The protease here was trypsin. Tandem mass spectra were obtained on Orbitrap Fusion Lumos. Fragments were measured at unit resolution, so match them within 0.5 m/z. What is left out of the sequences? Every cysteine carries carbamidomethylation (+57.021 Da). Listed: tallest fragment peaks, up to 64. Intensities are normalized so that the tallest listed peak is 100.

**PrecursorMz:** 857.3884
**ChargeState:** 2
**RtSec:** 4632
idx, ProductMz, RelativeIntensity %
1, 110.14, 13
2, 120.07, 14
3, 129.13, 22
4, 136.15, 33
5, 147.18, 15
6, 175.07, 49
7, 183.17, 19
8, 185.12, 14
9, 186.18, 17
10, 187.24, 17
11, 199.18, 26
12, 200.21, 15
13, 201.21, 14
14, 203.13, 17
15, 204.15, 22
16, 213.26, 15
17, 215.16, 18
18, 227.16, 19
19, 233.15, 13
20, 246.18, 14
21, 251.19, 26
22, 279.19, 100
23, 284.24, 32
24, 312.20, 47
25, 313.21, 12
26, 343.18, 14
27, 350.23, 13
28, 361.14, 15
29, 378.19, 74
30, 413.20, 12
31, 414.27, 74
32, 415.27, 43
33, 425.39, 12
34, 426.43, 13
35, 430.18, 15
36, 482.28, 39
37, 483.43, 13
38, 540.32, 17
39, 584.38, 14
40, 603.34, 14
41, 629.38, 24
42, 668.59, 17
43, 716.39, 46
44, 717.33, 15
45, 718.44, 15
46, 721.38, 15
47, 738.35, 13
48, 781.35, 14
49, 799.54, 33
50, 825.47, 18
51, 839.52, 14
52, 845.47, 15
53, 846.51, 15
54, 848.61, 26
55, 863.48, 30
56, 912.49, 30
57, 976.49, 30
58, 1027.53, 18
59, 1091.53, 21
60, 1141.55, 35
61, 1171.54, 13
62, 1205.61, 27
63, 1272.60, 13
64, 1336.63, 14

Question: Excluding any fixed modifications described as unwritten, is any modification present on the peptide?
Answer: Yes. Modification(s): oxidation on M8.

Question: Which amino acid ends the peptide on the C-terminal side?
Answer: Arginine (R).

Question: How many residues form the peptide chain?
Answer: 14 residues.

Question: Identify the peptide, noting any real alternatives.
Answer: YDVMNDLM(+15.99)SFGIHR (99%)

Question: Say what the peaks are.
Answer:
b2	279.19
b3	378.19
y1	175.07
y2	312.20
y6	716.39
y4	482.28
y7	863.48
y8	976.49
y10	1205.61
precursor-H2O++	848.61
a2	251.19
y5	629.38
y9	1091.53
y7-H2O	845.47
y12++	718.44
b6-NH3	721.38
y6 iso1	717.33
y11	1336.63
y10++	603.34
imm F	120.07
b11-NH3	1272.60
y4 iso1	483.43
b6	738.35
a3	350.23
imm H	110.14
y3	425.39

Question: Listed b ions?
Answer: b2, b3 and b6.

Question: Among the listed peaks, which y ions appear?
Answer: y1, y2, y3, y4, y5, y6, y7, y8, y9, y10, y11 and y12.

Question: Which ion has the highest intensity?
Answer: mz=279.19; ion=b2; description=the first 2 residues (YD), charge 1+

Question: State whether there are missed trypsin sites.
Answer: It has none.